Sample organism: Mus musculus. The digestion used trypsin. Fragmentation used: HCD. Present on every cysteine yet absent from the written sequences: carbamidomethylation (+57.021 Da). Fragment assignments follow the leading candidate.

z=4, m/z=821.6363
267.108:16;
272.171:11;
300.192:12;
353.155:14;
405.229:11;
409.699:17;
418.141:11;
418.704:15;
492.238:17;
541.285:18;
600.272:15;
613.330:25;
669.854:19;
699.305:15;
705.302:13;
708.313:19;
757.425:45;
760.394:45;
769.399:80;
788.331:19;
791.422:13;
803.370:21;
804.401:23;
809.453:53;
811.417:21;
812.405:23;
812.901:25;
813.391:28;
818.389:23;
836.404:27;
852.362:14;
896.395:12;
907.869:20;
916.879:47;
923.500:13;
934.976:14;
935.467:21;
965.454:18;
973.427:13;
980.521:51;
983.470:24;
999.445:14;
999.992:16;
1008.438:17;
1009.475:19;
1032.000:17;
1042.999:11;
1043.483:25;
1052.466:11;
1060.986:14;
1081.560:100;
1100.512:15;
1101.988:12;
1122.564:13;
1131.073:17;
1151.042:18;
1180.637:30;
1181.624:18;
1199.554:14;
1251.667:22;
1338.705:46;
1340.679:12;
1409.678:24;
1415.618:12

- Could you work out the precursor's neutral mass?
  3282.516 Da, the result of (m/z minus 1.00728) times 4.

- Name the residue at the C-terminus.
  Lysine, written K.

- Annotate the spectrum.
  613.330 -> y5, 809.453 -> y7 +PV, 405.229 -> y7^2, 923.500 -> y8 +N, 980.521 -> y9 +G, 1081.560 -> y10 +T, 541.285 -> y10^2, 1180.637 -> y11 +V, 1251.667 -> y12 +A, 1338.705 -> y13 +S, 669.854 -> y13^2, 1042.999 -> y19^2, 1100.512 -> y20^2 +D, 1151.042 -> y21^2 +T, 267.108 -> b2 +EH, 836.404 -> b7, 418.704 -> b7^2, 983.470 -> b8 +F, 492.238 -> b8^2, 1199.554 -> b10 +TD, 600.272 -> b10^2, 1415.618 -> b12 +SE, 708.313 -> b12^2, 788.331 -> b13^2 +C, 852.362 -> b14^2 +Q, 916.879 -> b15^2 +E, 973.427 -> b16^2 +I, 1052.466 -> b18^2 +SA, 1101.988 -> b19^2 +V, 705.302 -> b6-H2O, 353.155 -> b6-H2O^2, 818.389 -> b7-H2O, 409.699 -> b7-H2O^2, 965.454 -> b8-H2O, 699.305 -> b12-H2O^2, 907.869 -> b15-H2O^2, 1008.438 -> b17-NH3^2, 418.141 -> ECQ internal

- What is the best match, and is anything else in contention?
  {"EHGRNELFTDSECQEISAVTGNPVHESLK": "99%"}